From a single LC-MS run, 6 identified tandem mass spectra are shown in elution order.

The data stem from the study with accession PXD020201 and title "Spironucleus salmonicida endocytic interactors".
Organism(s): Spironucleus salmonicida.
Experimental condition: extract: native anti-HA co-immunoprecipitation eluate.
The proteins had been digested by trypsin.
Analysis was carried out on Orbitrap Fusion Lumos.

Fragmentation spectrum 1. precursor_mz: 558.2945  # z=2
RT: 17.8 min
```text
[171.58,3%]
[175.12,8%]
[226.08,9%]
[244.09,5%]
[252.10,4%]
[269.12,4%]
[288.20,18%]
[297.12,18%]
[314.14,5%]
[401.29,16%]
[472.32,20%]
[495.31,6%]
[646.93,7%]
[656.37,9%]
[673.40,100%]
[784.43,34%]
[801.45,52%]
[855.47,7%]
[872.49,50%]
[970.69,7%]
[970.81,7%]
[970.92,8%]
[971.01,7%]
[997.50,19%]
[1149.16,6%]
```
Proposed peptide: ENAQNSALIR
How sure: 0.99
Mods: none | Calculated monoisotopic mass: 1114.5731 Da | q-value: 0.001 | Residues the ladder does not order: E1-N2, N5-S6
Labelled peaks:
ion	m/z
y1	175.12
b2-H2O	226.08
b2	244.09
y2	288.20
b3-H2O	297.12
NAQ internal	314.14
y3	401.29
y4	472.32
y6-NH3	656.37
y6	673.40
y7-NH3	784.43
y7	801.45
y8-NH3	855.47
y8	872.49

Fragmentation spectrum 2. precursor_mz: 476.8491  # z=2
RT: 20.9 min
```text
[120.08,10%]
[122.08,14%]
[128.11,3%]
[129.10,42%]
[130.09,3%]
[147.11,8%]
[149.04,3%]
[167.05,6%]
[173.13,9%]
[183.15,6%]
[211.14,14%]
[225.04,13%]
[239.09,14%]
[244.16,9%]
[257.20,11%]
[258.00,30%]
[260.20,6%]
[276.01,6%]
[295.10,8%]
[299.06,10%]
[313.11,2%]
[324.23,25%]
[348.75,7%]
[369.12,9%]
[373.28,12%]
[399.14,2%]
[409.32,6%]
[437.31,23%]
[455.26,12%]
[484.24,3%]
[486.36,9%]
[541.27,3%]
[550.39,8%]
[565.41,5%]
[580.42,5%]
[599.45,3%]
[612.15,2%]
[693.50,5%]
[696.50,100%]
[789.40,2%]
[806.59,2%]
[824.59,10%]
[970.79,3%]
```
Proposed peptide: KKPIIILK
How sure: 0.99
Mods: none | Calculated monoisotopic mass: 951.6845 Da | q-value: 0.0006 | Residues the ladder does not order: none
Labelled peaks:
ion	m/z
y1-H2O	129.10
y1-NH3	130.09
y1	147.11
b2	257.20
y2	260.20
PII internal	324.23
y6++	348.75
y3	373.28
PIII internal	437.31
y4	486.36
PIIIL internal	550.39
b5	580.42
y5	599.45
b6	693.50
y6	696.50
b7	806.59
y7	824.59

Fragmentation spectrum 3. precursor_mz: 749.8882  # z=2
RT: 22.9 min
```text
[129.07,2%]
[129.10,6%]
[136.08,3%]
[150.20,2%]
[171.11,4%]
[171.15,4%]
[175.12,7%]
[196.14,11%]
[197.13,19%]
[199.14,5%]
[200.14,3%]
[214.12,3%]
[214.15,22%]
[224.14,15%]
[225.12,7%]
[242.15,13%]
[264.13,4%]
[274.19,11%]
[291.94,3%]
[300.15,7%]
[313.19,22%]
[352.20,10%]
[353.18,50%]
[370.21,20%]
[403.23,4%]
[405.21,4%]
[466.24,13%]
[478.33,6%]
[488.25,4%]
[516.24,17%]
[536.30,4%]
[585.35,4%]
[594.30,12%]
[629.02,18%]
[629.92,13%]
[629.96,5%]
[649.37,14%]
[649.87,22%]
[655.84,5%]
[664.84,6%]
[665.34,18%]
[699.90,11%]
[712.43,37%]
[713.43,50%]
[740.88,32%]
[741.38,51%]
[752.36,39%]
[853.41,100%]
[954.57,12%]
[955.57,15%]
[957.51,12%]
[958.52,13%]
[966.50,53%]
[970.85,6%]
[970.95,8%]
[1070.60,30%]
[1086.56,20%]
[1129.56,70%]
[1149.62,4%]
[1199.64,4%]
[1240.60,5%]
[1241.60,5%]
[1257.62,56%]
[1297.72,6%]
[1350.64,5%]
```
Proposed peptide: QLQYLTSAQYQR
How sure: 0.99
Mods: none | Calculated monoisotopic mass: 1497.7576 Da | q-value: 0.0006 | Residues the ladder does not order: Q1-L2, Y10-Q11
Labelled peaks:
ion	m/z
immonium Y	136.08
y1	175.12
a2	214.15
b2-H2O	224.14
b2-NH3	225.12
b2	242.15
b3-H2O	352.20
b3-NH3	353.18
b3	370.21
LQY internal	405.21
y3	466.24
b4-NH3	516.24
y4	594.30
y5	665.34
precursor-H2O++	740.88
precursor-H2O++ isotope	741.38
y6	752.36
y7	853.41
y8	966.50
y9	1129.56
y10-NH3	1240.60
y10-NH3 isotope	1241.60
y10	1257.62

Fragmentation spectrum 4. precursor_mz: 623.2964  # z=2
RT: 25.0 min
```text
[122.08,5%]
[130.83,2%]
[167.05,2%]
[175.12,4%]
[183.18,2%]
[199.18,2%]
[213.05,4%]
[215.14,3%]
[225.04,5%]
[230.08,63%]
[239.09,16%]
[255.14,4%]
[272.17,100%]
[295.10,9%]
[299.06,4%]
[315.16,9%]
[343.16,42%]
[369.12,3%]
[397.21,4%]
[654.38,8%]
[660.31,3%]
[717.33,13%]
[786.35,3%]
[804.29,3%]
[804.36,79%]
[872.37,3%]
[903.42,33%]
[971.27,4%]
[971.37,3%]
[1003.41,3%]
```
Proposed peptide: DNLVSGWSDPR
How sure: 0.99
Mods: none | Calculated monoisotopic mass: 1244.5786 Da | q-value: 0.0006 | Residues the ladder does not order: D1-N2, W7-D9
Labelled peaks:
ion	m/z
y1	175.12
b2-NH3	213.05
b2	230.08
y2-NH3	255.14
y2	272.17
a3	315.16
b3	343.16
y5	660.31
y6	717.33
y7-H2O	786.35
y7	804.36
y8	903.42

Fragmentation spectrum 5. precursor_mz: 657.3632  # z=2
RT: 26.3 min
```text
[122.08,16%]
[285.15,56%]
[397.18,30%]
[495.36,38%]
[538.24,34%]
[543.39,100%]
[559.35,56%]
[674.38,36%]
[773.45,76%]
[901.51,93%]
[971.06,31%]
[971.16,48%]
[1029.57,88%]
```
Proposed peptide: NGLQQVDSLALR
How sure: 0.90
Mods: none | Calculated monoisotopic mass: 1312.7099 Da | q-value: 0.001 | Residues the ladder does not order: N1-L3, S8-R12
Labelled peaks:
ion	m/z
b3	285.15
y5	559.35
y6	674.38
y7	773.45
y8	901.51
y9	1029.57

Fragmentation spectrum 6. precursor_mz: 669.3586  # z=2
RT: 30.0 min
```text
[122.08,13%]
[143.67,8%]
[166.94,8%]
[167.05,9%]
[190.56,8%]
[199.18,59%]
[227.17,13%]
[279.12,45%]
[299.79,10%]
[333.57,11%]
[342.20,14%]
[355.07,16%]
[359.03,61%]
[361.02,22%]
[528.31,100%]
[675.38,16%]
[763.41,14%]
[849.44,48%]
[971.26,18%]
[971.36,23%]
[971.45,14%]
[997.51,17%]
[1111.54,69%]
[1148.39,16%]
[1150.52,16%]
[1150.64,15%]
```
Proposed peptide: LIDFSSFPVQGK
How sure: 0.90
Mods: none | Calculated monoisotopic mass: 1336.7027 Da | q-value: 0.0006 | Residues the ladder does not order: P8-K12
Labelled peaks:
ion	m/z
a2	199.18
b2	227.17
b3	342.20
y5	528.31
y6	675.38
y8	849.44
y10	1111.54